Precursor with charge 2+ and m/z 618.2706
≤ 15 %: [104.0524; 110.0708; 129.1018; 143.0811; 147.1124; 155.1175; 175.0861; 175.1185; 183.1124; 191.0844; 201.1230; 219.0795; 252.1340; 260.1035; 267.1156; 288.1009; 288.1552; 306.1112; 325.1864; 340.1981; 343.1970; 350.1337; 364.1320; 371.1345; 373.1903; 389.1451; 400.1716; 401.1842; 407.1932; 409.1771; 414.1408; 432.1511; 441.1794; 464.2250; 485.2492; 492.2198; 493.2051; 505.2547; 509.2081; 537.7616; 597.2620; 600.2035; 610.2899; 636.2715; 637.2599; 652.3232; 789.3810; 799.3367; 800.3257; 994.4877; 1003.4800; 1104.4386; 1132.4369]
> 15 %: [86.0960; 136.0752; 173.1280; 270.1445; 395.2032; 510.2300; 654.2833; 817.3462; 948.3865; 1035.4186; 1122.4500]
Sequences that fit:
- LSSMYGSN[+0.9840]GYR [firm, 99%]
Molecular formula: C52H78N14O19S | Precursor mass error: -1.8 ppm | Intensity explained: 81% | Backbone bonds with an ion: 9 of 10 | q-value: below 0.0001 | Observed mass: 1234.527 Da | Order taken from the database: G9-Y10
Fragment annotation: 86.0960 immonium L/I, 104.0524 immonium M, 136.0752 immonium Y, 173.1280 a2, 175.1185 y1, 183.1124 b2-H2O, 191.0844 internal SM-CO, 201.1230 b2, 219.0795 internal SM, 270.1445 b3-H2O, 288.1009 internal SSM-H2O, 288.1552 b3, 306.1112 internal SSM, 395.2032 y3, 400.1716 y7-H2O²⁺, 401.1842 b4-H2O, 409.1771 y7²⁺, 492.2198 y4-H2O, 493.2051 y4-NH3, 509.2081 y9-H2O²⁺, 510.2300 y4, 597.2620 y5, 636.2715 y6-H2O, 637.2599 y6-NH3, 654.2833 y6, 799.3367 y7-H2O, 800.3257 y7-NH3, 817.3462 y7, 948.3865 y8, 1035.4186 y9, 1104.4386 y10-H2O, 1122.4500 y10

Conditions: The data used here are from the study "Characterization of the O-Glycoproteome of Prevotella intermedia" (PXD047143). Species: Prevotella intermedia ATCC 25611 = DSM 20706. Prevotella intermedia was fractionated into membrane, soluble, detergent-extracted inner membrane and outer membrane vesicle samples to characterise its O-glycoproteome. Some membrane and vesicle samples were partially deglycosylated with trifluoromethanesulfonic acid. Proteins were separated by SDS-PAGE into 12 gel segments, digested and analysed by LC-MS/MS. Recorded for this sample: strain: ATCC 25611. Peptides were produced with trypsin as the protease. Measurements were performed with Orbitrap Fusion Lumos as the instrument.